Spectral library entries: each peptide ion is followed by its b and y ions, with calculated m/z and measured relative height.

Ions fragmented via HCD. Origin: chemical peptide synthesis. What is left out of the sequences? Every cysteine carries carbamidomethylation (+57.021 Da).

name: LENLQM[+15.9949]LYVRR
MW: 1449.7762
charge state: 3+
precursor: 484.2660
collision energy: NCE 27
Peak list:
> 175.119 [2.0] y1
> 243.134 [16.0] b2
> 357.177 [4.0] b3
> 427.239 [3.0] y6 2+
> 491.269 [12.0] y7 2+
> 547.811 [13.0] y8 2+
> 604.832 [100.0] y9 2+
> 669.353 [53.0] y10 2+

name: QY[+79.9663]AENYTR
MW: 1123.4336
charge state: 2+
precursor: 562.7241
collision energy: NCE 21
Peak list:
> 175.119 [49.0] y1
> 276.167 [97.0] y2
> 372.096 [33.0] b2
> 377.180 [28.0] y6 2+
> 439.230 [99.0] y3
> 443.133 [11.0] b3
> 682.315 [53.0] y5
> 753.353 [100.0] y6
> 849.281 [9.0] b6
> 996.382 [26.0] y7

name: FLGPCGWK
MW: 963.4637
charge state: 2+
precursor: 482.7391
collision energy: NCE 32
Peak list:
> 147.113 [4.0] y1
> 261.160 [12.0] b2
> 318.181 [1.0] b3
> 324.152 [9.0] y5 2+
> 333.192 [3.0] y2
> 352.663 [5.0] y6 2+
> 390.214 [7.0] y3
> 409.205 [2.0] y7 2+
> 550.244 [8.0] y4
> 647.297 [14.0] y5
> 704.318 [100.0] y6
> 817.403 [17.0] y7

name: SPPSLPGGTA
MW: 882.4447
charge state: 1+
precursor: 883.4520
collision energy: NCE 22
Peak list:
> 185.092 [2.0] b2
> 282.145 [2.0] b3
> 369.177 [2.0] b4
> 402.198 [100.0] y5
> 482.261 [40.0] b5
> 515.282 [8.0] y6
> 579.314 [3.0] b6
> 636.335 [3.0] b7
> 693.357 [7.0] b8
> 699.367 [19.0] y8
> 794.404 [12.0] b9
> 796.420 [6.0] y9

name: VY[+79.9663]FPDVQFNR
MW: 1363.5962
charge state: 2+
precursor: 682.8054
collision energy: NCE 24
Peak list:
> 175.119 [2.0] y1
> 289.162 [4.0] y2
> 343.105 [89.0] b2
> 436.230 [10.0] y3
> 438.222 [7.0] y7 2+
> 490.174 [67.0] b3
> 511.756 [42.0] y8 2+
> 564.289 [20.0] y4
> 633.271 [3.0] y9 2+
> 663.357 [13.0] y5
> 702.253 [6.0] b5
> 778.384 [7.0] y6
> 801.322 [10.0] b6
> 875.437 [100.0] y7
> 929.380 [4.0] b7
> 1022.505 [61.0] y8
> 1076.449 [1.0] b8
> 1265.535 [8.0] y9

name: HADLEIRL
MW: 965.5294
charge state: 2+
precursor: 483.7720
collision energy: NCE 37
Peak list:
> 132.102 [4.0] y1
> 209.103 [80.0] b2
> 288.203 [40.0] y2
> 324.130 [15.0] b3
> 401.287 [55.0] y3
> 418.225 [6.0] b7 2+
> 437.214 [8.0] b4
> 530.330 [46.0] y4
> 566.257 [17.0] b5
> 643.414 [68.0] y5
> 758.441 [67.0] y6
> 829.478 [100.0] y7

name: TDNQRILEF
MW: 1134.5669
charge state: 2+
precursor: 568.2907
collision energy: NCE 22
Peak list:
> 166.086 [41.0] y1
> 217.082 [20.0] b2
> 295.129 [30.0] y2
> 331.125 [2.0] b3
> 364.688 [7.0] b6 2+
> 408.213 [11.0] y3
> 421.230 [15.0] b7 2+
> 459.183 [3.0] b4
> 460.253 [8.0] y7 2+
> 485.751 [99.0] b8 2+
> 517.767 [1.0] y8 2+
> 521.297 [4.0] y4
> 615.284 [12.0] b5
> 677.398 [10.0] y5
> 728.369 [32.0] b6
> 805.457 [7.0] y6
> 841.453 [100.0] b7
> 919.500 [30.0] y7
> 970.495 [56.0] b8
> 1034.526 [4.0] y8

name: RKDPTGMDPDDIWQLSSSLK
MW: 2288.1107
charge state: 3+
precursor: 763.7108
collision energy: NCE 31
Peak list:
> 147.113 [21.0] y1
> 260.197 [9.0] y2
> 285.203 [4.0] b2
> 347.229 [8.0] y3
> 393.700 [5.0] b7 2+
> 400.230 [47.0] b3
> 434.261 [17.0] y4
> 451.213 [68.0] b8 2+
> 474.761 [7.0] y8 2+
> 521.293 [43.0] y5
> 557.253 [13.0] b10 2+
> 598.331 [8.0] b5
> 614.767 [79.0] b11 2+
> 634.377 [56.0] y6
> 655.352 [9.0] b6
> 671.309 [29.0] b12 2+
> 694.856 [13.0] y12 2+
> 762.436 [50.0] y7
> 786.393 [19.0] b7
> 828.378 [9.0] b14 2+
> 901.420 [90.0] b8
> 948.515 [100.0] y8
> 1061.599 [13.0] y9
> 1113.499 [5.0] b10
> 1176.626 [13.0] y10
> 1228.526 [36.0] b11
> 1291.653 [10.0] y11
> 1341.610 [16.0] b12
> 1388.706 [23.0] y12

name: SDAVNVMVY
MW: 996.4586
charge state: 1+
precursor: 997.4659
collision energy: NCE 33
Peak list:
> 203.066 [13.0] b2
> 274.103 [82.0] b3
> 373.172 [57.0] b4
> 487.215 [68.0] b5
> 586.283 [100.0] b6
> 717.324 [24.0] b7

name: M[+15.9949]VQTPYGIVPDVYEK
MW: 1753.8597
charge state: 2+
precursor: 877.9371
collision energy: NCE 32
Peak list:
> 147.113 [9.0] y1
> 247.111 [29.0] b2
> 276.155 [7.0] y2
> 375.170 [39.0] b3
> 439.219 [15.0] y3
> 476.217 [23.0] b4
> 538.287 [14.0] y4
> 640.332 [9.0] y11 2+
> 653.314 [2.0] y5
> 690.856 [2.0] y12 2+
> 750.367 [100.0] y6
> 793.355 [2.0] b7
> 849.435 [29.0] y7
> 906.439 [3.0] b8
> 962.519 [5.0] y8
> 1005.507 [4.0] b9
> 1019.541 [22.0] y9
> 1182.604 [8.0] y10
> 1279.657 [76.0] y11
> 1380.705 [16.0] y12
> 1508.763 [4.0] y13

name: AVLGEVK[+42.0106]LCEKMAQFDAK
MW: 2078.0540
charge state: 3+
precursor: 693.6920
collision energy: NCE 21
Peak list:
> 171.113 [20.0] b2
> 218.150 [3.0] y2
> 284.197 [11.0] b3
> 341.218 [2.0] b4
> 469.742 [1.0] y8 2+
> 470.261 [3.0] b5
> 614.278 [3.0] y10 2+
> 670.820 [6.0] y11 2+
> 679.341 [1.0] y6
> 736.386 [1.0] b13 2+
> 755.873 [13.0] y12 2+
> 805.407 [20.0] y13 2+
> 869.929 [12.0] y14 2+
> 898.440 [86.0] y15 2+
> 954.982 [100.0] y16 2+

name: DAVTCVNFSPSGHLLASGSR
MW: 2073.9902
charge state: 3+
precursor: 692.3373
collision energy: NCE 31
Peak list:
> 175.119 [12.0] y1
> 187.071 [81.0] b2
> 262.151 [2.0] y2
> 286.140 [37.0] b3
> 319.172 [5.0] y3
> 387.187 [18.0] b4
> 406.204 [18.0] y4
> 420.738 [6.0] y8 2+
> 449.249 [5.0] y9 2+
> 477.242 [32.0] y5
> 492.765 [7.0] y10 2+
> 541.291 [76.0] y11 2+
> 547.218 [5.0] b5
> 584.807 [64.0] y12 2+
> 590.326 [34.0] y6
> 646.286 [3.0] b6
> 658.341 [33.0] y13 2+
> 703.410 [25.0] y7
> 715.363 [56.0] y14 2+
> 764.897 [48.0] y15 2+
> 835.404 [3.0] b16 2+
> 840.469 [13.0] y8
> 844.912 [26.0] y16 2+
> 895.436 [37.0] y17 2+
> 897.490 [12.0] y9
> 944.970 [6.0] y18 2+
> 984.522 [16.0] y10
> 1081.575 [100.0] y11
> 1168.607 [42.0] y12
> 1315.675 [11.0] y13
> 1429.718 [13.0] y14
> 1528.787 [2.0] y15

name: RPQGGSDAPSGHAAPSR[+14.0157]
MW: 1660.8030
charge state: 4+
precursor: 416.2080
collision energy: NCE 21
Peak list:
> 191.614 [2.0] b3 2+
> 248.635 [2.0] b5 2+
> 254.161 [10.0] b2
> 292.151 [2.0] b6 2+
> 298.491 [32.0] y9 3+
> 322.170 [3.0] y10 3+
> 326.680 [2.0] y6 2+
> 349.664 [10.0] b7 2+
> 355.191 [3.0] y7 2+
> 373.219 [5.0] y3
> 382.220 [3.0] b3
> 385.183 [9.0] b8 2+
> 389.523 [1.0] y12 3+
> 398.707 [11.0] y8 2+
> 439.241 [3.0] b4
> 444.257 [3.0] y4
> 447.233 [100.0] y9 2+
> 482.752 [14.0] y10 2+
> 496.263 [4.0] b5
> 515.294 [4.0] y5
> 540.265 [12.0] y11 2+
> 583.295 [3.0] b6
> 583.781 [5.0] y12 2+
> 612.292 [1.0] y13 2+
> 640.803 [2.0] y14 2+
> 698.322 [22.0] b7
> 769.359 [8.0] b8